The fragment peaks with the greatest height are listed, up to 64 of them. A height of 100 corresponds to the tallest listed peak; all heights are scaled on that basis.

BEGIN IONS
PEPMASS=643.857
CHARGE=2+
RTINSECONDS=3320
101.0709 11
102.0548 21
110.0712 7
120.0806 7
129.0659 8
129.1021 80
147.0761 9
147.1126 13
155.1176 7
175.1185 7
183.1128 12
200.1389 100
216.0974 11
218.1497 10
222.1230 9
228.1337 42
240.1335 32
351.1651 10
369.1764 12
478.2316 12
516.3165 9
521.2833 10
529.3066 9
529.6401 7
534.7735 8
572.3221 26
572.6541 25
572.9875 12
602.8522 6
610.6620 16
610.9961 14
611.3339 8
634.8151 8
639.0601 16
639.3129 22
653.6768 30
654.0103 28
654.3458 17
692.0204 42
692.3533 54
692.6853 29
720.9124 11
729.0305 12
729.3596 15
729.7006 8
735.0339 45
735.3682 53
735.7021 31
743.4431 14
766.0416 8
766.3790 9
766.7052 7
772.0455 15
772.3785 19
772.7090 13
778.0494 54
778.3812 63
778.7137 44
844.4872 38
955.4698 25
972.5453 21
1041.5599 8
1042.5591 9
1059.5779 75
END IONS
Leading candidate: NLSQTNLNALAK
Confidence: 99%
Chemical formula: C54H95N17O19
Intensity explained: 31%
Bonds covered: 7 of 11
Residues the ladder does not order: N1-L2, N6-L7, N8-L10
Peak labels:
immonium Q	101.07
y1-H2O	129.10
y1	147.11
a2	200.14
y2	218.15
b2	228.13
y5	516.32
y10-H2O 2+	521.28
y7	743.44
y8	844.49
y9	972.55
y10-H2O	1041.56
y10-NH3	1042.56
y10	1059.58

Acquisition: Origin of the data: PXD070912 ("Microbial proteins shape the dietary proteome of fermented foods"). The sample: material: tempeh; extract: SDS lysate, S-Trap tryptic peptides. Enzymatic digestion was performed using trypsin. Instrument: Orbitrap Exploris 480 (fragmentation by HCD).